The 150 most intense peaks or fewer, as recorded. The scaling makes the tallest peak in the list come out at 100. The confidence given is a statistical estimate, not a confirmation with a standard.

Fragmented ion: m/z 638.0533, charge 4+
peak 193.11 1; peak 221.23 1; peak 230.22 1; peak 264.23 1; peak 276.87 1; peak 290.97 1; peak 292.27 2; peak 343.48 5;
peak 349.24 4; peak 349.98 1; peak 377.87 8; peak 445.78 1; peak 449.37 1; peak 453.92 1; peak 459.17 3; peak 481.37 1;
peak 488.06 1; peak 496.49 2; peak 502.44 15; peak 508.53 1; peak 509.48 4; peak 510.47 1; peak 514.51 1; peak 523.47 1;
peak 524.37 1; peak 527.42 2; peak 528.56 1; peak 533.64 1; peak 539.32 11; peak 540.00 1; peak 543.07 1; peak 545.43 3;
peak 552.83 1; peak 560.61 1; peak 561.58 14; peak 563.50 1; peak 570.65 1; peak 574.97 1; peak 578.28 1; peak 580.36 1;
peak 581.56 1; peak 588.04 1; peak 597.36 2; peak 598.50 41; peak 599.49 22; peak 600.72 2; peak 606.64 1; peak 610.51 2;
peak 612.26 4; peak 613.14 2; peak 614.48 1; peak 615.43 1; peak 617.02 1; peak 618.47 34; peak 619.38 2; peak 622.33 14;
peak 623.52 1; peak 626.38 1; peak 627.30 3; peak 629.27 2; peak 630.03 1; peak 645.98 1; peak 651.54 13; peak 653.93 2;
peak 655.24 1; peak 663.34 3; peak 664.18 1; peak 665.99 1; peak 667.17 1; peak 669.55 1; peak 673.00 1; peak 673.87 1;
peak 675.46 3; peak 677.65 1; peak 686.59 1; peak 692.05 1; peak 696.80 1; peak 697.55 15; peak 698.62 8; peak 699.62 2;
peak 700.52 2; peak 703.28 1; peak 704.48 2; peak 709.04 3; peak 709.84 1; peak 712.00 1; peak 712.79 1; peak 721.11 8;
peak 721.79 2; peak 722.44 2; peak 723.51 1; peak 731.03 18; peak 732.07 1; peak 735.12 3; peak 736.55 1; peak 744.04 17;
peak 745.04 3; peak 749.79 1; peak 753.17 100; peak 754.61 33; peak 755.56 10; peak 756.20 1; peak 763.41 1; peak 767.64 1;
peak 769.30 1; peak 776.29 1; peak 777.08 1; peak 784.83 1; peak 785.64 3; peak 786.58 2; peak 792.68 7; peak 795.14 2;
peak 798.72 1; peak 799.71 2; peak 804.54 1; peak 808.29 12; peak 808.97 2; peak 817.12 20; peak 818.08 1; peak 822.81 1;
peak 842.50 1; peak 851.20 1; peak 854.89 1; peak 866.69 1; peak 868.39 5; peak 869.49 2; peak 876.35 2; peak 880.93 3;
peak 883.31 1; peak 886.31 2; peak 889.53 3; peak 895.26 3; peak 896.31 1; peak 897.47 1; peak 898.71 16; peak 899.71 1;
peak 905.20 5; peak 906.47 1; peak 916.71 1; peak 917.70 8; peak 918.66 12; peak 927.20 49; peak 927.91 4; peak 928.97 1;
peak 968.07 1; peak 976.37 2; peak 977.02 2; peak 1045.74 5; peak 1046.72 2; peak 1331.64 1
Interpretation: [TMT6plex]-IPSAVGYQPTLATDMGTM[Oxidation]QER and a calcium ion in place of two protons (+37.947 Da), position not fixed by the fragments
Match confidence: toss-up
Other possibilities: [TMT6plex]-IPSAVGYQPTLATDM[Oxidation]GTMQER with a calcium ion in place of two protons (+37.947 Da); the site is not settled, toss-up
The fragments leave the site open.
Identified fragments (top candidate): [(343.48, "b1+"), (509.48, "b3-H2O+"), (510.47, "b3-H2O+ iso1"), (527.42, "b3+"), (528.56, "b3+ iso1"), (597.36, "y10++"), (598.50, "b4+"), (622.33, "b10++"), (653.93, "y11++"), (697.55, "b5+"), (698.62, "b5+ iso1"), (744.04, "y13-H2O++"), (753.17, "y13++"), (754.61, "b6+"), (755.56, "b6+ iso1"), (808.29, "y14-H2O++ or y14-NH3++"), (817.12, "y14++"), (898.71, "y15++"), (917.70, "b7+"), (927.20, "y16++"), (1045.74, "b8+"), (1046.72, "b8+ iso1")]

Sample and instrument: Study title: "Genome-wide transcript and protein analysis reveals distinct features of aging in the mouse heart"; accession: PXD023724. Species sampled: Mus musculus. Recorded for this sample: strain: Diversity Outbred; material: heart; mixed in run: 10 mice of ages 6, 12 and 18 months, both sexes. Proteins were digested with trypsin. Setup: Orbitrap Fusion, CID. Low-resolution MS/MS; allow 0.5 m/z on fragment masses.